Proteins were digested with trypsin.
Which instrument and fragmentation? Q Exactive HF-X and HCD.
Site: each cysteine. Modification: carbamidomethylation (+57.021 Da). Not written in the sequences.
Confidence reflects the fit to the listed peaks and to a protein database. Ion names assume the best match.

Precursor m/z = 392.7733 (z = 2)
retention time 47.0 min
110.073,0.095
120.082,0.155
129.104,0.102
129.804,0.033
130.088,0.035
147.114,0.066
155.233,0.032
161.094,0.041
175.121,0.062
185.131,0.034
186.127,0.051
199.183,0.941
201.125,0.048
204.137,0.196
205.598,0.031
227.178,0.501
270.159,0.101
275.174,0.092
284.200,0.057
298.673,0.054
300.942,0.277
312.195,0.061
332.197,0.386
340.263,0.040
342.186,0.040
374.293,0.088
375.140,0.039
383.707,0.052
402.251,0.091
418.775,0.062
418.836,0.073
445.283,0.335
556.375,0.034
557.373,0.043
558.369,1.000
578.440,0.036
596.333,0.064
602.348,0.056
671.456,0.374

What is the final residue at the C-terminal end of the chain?
It is lysine (K).

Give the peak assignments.
147.114  y1
204.137  y2
275.174  y3
332.197  y4
445.283  y5
558.369  y6
671.456  y7
227.178  b2
340.263  b3
129.104  y1-H2O
130.088  y1-NH3
186.127  y2-H2O
199.183  a2
284.200  int(LLG)

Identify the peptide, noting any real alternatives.
ILLLGAGK, probability 0.99

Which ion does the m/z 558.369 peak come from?
The ion observed at m/z 558.369 is y6. It represents the last 6 residues (LLGAGK), charge 1+.

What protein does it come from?
Glutamyl-tRNA reductase (hemA, A0AAW9JNL3, Carnobacterium maltaromaticum), residues 185 to 192.